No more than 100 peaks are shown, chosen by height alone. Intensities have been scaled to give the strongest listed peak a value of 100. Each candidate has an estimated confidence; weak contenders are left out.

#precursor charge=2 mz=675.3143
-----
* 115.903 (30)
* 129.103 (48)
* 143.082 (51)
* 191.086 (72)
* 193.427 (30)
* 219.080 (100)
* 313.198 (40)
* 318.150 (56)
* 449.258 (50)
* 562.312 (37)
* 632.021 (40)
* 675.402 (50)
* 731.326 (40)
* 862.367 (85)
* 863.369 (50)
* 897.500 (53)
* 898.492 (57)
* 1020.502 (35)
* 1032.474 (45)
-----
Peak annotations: 313.198 = y3+ +TGK[Label:13C(6)15N(2)], 731.326 = y7+, 862.367 = y8+ +M, 1032.474 = y10+ +AV, 219.080 = b2+ +SM, 318.150 = b3+ +V, 191.086 = a2+, 863.369 = y8+ 13C
Peptide matches:
1) SMVAVMDSDTTGK[Label:13C(6)15N(2)], 85%
2) anything else, 15%
PTMs: a heavy SILAC label on K13 | Formula: C47[13C]6H92N12[15N]2O22S2 | Precursor error: +3.4 ppm | Explained intensity: 50% | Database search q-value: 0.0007 | Taxon: Homo sapiens | Order not shown by the fragments: S1-M2, A4-V5, D7-T10, T11-K13

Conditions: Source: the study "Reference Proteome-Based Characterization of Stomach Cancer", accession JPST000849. Taxon: Homo sapiens. Experimental condition: strain: MKN-74; material: cells; health: stomach cancer; fraction: fraction 7. The digestion used trypsin. These are HCD spectra acquired on Q Exactive.